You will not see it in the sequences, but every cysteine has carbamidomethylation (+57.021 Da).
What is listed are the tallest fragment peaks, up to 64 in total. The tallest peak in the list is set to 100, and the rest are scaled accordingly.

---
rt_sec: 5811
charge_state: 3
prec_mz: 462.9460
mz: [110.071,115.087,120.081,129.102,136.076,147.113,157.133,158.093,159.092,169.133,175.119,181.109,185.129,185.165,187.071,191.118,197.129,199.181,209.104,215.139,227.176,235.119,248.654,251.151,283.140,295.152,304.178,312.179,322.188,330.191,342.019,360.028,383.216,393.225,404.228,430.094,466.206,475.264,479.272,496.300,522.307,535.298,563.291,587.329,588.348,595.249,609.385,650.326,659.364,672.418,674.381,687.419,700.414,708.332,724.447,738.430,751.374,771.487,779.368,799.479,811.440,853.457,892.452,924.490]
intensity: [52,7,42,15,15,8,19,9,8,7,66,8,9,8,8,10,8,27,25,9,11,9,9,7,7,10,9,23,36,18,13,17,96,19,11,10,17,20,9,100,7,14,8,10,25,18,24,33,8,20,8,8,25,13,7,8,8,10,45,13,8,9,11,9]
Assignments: 175.12 is y1 | 404.23 is y3 | 475.26 is y4 | 588.35 is y5 | 687.42 is y6 | 587.33 is b5 | 700.41 is b6 | 799.48 is b7 | 158.09 is y1-17 | 522.31 is y9-17^2 | 672.42 is a6 | 771.49 is a7 | 136.08 is imm(Y)
Leading candidate: AVRPYLVLATQR
Assignment confidence: near certain
Other contenders: none close
Chemical formula: C63H107N19O16; Intensity explained: 21%; Bonds covered: 6 of 11; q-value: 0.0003; Source protein: Trehalose 2-sulfotransferase (stf0, O53699); Precursor neutral mass: 1385.816 Da
Likely also present: ALHAAADELLAHR, charge 3, m/z 463.25; its peaks: 185.13 is b2 | 312.18 is y2 | 322.19 is b3 | 383.22 is y3 | 393.23 is b4 | 496.30 is y4 | 535.30 is b6 | 609.39 is y5 | 650.33 is b7 | 738.43 is y6 | 779.37 is b8 | 853.46 is y7 | 892.45 is b9 | 924.49 is y8

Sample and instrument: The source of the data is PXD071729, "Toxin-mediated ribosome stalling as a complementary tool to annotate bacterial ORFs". Sample species: Mycobacterium tuberculosis H37Rv. Protease used: trypsin. The mass spectrometer was Orbitrap Eclipse.